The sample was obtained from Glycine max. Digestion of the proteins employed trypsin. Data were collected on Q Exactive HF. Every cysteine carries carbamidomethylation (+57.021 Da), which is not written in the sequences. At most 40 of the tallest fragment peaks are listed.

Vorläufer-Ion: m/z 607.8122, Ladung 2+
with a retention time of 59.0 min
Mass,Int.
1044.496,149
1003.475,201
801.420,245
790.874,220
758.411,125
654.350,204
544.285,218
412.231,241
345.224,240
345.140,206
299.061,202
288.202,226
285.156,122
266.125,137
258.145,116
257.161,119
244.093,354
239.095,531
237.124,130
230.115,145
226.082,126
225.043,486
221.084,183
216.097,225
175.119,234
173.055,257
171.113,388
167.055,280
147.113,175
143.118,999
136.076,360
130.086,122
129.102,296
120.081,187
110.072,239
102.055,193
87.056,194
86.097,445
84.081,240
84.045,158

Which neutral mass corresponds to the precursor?
Neutral mass: 1213.610 Da; formula: (m/z − 1.00728) × 2.

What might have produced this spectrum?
{"AVNEFLEHQK": "almost certain"}

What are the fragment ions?
84.045 [imm(E-H2O)]; 84.081 [imm(K-NH3)]; 86.097 [imm(L/I)]; 87.056 [imm(N)]; 102.055 [imm(E)]; 110.072 [imm(H)]; 120.081 [imm(F)]; 129.102 [y1-H2O]; 130.086 [y1-NH3]; 143.118 [a2]; 147.113 [y1]; 171.113 [b2]; 257.161 [a3]; 258.145 [y2-NH3]; 285.156 [b3]; 412.231 [y3]; 654.350 [y5]; 801.420 [y6]; 1044.496 [y8]

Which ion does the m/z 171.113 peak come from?
Ion: b2. m/z: 171.113. Corresponds to the first 2 residues (AV), charge 1+.

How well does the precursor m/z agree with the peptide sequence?
Computed m/z 607.8118, giving +0.6 ppm error.

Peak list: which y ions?
y1, y3, y5, y6 and y8.